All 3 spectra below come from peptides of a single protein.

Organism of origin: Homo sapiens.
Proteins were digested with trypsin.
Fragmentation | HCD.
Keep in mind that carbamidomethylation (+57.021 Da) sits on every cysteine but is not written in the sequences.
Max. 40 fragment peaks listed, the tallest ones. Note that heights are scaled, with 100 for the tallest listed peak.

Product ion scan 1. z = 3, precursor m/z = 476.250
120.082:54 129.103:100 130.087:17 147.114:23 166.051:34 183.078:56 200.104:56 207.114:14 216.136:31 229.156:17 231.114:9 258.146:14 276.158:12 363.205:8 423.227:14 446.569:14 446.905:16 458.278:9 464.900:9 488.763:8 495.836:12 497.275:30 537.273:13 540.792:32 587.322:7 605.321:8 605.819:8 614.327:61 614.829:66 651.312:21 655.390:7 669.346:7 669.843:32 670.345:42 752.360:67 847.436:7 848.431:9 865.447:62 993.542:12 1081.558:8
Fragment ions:
  147.114 y1
  276.158 y2
  423.227 y3
  537.273 y4
  651.312 y5
  752.360 y6
  865.447 y7
  993.542 y8
  497.275 y8++
  540.792 y9++
  614.327 y10++
  200.104 b2
  129.103 y1-H2O
  130.087 y1-NH3
  258.146 y2-H2O
  847.436 y7-H2O
  488.763 y8-NH3++
  605.321 y10-H2O++
  605.819 y10-NH3++
  669.346 y11-H2O++
  669.843 y11-NH3++
  183.078 b2-NH3
  216.136 SK internal
  363.205 FSK internal
  120.082 imm. F
  614.829 y10++ isotope
  670.345 y11-NH3++ isotope
ID: AQFSKLTNNFEK
Confidence: 90%
Other contenders: nothing close

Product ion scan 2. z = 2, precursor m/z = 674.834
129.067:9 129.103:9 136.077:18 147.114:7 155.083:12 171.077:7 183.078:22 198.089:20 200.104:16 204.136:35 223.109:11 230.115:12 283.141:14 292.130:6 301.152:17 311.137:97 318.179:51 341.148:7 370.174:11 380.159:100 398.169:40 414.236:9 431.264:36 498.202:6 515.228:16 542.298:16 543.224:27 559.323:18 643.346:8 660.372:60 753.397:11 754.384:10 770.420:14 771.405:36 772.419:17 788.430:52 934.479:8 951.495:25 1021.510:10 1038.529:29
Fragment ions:
  147.114 y1
  204.136 y2
  318.179 y3
  431.264 y4
  559.323 y5
  660.372 y6
  788.430 y7
  951.495 y8
  1038.529 y9
  183.078 b2
  311.137 b3
  398.169 b4
  129.103 y1-H2O
  301.152 y3-NH3
  414.236 y4-NH3
  542.298 y5-NH3
  643.346 y6-NH3
  770.420 y7-H2O
  771.405 y7-NH3
  1021.510 y9-NH3
  380.159 b4-H2O
  543.224 b5-H2O
  155.083 a2
  283.141 a3
  370.174 a4
  200.104 AQ internal
  230.115 QT internal
  292.130 YQ internal
  136.077 imm. Y
ID: (pyro)-QAQSYQTQLNGK
Confidence: 99%
Other contenders: nothing close

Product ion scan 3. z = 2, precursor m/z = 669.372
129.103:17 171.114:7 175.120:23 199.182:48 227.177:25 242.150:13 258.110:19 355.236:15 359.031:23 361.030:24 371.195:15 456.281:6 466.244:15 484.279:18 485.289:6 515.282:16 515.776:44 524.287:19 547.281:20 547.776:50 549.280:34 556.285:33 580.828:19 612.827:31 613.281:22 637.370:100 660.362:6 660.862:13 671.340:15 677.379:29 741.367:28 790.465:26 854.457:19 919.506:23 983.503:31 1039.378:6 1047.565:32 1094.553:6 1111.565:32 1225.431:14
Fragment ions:
  175.120 y1
  466.244 y3
  613.281 y4
  371.195 y5++
  854.457 y6
  983.503 y7
  1111.565 y8
  556.285 y8++
  612.827 y9++
  227.177 b2
  355.236 b3
  484.279 b4
  549.280 y4-CH4SO
  677.379 y5-CH4SO
  790.465 y6-CH4SO
  919.506 y7-CH4SO
  1047.565 y8-CH4SO
  524.287 y8-CH4SO++
  547.281 y8-H2O++
  547.776 y8-NH3++
  580.828 y9-CH4SO++
  199.182 a2
  456.281 a4
  637.370 precursor-CH4SO++
  660.362 precursor-H2O++
  660.862 precursor-NH3++
  242.150 LQ internal
  258.110 QE internal
ID: LLQELKM(ox)YQR
Confidence: 99%
Other contenders: nothing close

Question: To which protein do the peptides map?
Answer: Deuterosome assembly protein 1 (DEUP1, Q05D60).

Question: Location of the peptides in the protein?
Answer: AQFSKLTNNFEK (98-109), QAQSYQTQLNGK (184-195), LLQELKMYQR (251-260).

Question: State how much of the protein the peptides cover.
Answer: 6% of the sequence (34 out of 604 residues).